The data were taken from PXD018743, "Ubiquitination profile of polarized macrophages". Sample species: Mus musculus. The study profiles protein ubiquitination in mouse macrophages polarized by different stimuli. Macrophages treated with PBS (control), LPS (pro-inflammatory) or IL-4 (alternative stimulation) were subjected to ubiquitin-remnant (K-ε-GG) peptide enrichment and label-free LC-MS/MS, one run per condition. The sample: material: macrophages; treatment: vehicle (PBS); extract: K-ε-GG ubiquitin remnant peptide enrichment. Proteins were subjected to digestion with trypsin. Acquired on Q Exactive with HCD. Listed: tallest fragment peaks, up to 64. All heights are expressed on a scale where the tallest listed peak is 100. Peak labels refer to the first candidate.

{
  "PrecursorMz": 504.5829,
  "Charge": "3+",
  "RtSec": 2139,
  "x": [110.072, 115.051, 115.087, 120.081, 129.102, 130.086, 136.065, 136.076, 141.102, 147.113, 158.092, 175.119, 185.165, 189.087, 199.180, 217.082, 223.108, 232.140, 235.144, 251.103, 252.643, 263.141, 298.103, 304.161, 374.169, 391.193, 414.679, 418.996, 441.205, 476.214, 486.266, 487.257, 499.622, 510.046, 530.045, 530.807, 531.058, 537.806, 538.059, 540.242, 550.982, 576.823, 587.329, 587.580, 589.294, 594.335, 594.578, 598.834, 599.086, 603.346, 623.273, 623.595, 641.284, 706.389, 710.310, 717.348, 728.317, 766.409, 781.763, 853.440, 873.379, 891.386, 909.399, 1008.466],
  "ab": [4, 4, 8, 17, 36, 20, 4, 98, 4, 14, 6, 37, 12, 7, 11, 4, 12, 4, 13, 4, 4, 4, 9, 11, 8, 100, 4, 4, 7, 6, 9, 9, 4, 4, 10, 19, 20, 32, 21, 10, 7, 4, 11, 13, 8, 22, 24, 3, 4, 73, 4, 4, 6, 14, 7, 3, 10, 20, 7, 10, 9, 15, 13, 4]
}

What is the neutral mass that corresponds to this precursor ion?
1510.727 Da, obtained as 3 × (m/z − 1.00728).

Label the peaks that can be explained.
y1 +R 175.119, y2 +E 304.161, y3 +S 391.193, y4++ +L 252.643, y5 +V 603.346, y6 +Y 766.409, y7 +S 853.440, b7 909.399, b8 +V 1008.466, y1-NH3 158.092, y3-NH3 374.169, y4-H2O 486.266, b3-H2O 298.103, b4-H2O 540.242, b5-H2O 641.284, b6-H2O 728.317, b7-H2O 891.386, internal TS 189.087, internal SE 217.082, internal SY-CO 223.108, internal YV-CO 235.144, internal SY 251.103, internal YV 263.141, Y immonium 136.076

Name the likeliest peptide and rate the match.
EGEK[GG]TSYVLSER [high]

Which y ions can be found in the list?
y1, y2, y3, y4, y5, y6 and y7.

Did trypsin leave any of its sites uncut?
The peptide contains none.